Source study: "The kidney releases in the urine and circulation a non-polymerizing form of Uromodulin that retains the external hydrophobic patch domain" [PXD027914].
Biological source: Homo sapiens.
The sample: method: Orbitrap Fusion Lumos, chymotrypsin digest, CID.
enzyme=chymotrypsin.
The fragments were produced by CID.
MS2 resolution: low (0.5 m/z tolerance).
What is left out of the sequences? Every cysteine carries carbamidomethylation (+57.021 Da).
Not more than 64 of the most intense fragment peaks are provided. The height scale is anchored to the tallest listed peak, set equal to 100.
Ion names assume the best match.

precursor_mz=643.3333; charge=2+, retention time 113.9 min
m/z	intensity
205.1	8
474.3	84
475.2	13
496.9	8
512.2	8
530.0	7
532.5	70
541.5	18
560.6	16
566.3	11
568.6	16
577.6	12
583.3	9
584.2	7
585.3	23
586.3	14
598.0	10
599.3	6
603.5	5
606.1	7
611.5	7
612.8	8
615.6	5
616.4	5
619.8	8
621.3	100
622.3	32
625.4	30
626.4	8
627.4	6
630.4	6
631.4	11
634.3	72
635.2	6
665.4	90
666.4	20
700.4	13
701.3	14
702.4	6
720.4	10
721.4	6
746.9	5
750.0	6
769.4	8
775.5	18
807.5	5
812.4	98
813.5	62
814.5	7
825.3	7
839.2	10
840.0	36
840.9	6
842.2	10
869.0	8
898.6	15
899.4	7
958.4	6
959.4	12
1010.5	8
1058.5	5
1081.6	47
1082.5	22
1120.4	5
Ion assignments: 205.1 is y1+ +W, 474.3 is y4+ +PTA, 621.3 is y5+ +F, 720.4 is y6+ +V, 566.3 is b5+, 665.4 is b6+ +V, 812.4 is b7+ +F, 1010.5 is b9+ +PT, 1081.6 is b10+ +A, 541.5 is b10++, 634.3 is precursor-H2O++, 475.2 is y4+ isotope, 622.3 is y5+ isotope, 666.4 is b6+ isotope, 813.5 is b7+ isotope, 1082.5 is b10+ isotope
Call: HVDTIVFPTAW (confidence 99%)
Monoisotopic mass: 1284.6503 Da
Mass error: +1.4 ppm
Cleavages seen: 5 of 10
Protein: Pantetheinase (VNN1, O95497)
Location: 228-238
Neutral mass: 1284.652 Da